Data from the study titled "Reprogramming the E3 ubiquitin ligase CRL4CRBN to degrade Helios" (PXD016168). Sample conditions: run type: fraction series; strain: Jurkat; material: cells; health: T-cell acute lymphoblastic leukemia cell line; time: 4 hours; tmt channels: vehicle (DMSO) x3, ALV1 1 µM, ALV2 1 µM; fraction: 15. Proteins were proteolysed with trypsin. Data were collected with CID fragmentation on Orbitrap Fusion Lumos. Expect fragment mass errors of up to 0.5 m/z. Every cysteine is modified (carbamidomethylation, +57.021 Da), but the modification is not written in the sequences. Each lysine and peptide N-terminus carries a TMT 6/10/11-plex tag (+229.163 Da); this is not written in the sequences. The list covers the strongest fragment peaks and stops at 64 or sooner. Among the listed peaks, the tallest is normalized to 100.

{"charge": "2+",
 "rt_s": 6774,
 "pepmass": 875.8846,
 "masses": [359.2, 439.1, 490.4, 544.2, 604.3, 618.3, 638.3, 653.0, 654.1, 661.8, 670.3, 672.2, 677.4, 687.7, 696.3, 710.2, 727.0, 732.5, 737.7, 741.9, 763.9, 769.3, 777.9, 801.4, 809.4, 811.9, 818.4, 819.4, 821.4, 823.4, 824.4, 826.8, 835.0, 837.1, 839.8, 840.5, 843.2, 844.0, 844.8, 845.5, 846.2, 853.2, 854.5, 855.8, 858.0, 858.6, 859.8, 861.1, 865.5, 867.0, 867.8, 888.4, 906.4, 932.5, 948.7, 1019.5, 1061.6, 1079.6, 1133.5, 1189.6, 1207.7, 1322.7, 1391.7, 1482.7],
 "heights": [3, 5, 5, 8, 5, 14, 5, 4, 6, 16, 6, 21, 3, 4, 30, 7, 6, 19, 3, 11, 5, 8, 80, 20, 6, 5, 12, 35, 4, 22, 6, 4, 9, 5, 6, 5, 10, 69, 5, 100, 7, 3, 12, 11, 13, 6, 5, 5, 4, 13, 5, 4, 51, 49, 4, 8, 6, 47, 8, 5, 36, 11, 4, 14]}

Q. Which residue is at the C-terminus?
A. Serine (S).

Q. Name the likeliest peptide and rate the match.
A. EMQNLSFQDCYS (99%)

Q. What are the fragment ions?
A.
359.2 → b1
490.4 → b2
544.2 → y4
618.3 → b3
672.2 → y5
732.5 → b4
801.4 → y6-18
819.4 → y6
845.5 → b5
867.0 → prec-18^2+
888.4 → y7-18
906.4 → y7
932.5 → b6
1019.5 → y8
1061.6 → b7-18
1079.6 → b7
1133.5 → y9
1189.6 → b8-18
1207.7 → b8
1322.7 → b9
1482.7 → b10

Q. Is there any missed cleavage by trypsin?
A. No missed cleavages.

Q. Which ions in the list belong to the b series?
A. b1, b2, b3, b4, b5, b6, b7, b8, b9 and b10.

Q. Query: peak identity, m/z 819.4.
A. The signal at m/z 819.4 corresponds to y6, namely the last 6 residues (FQDCYS), charge 1+.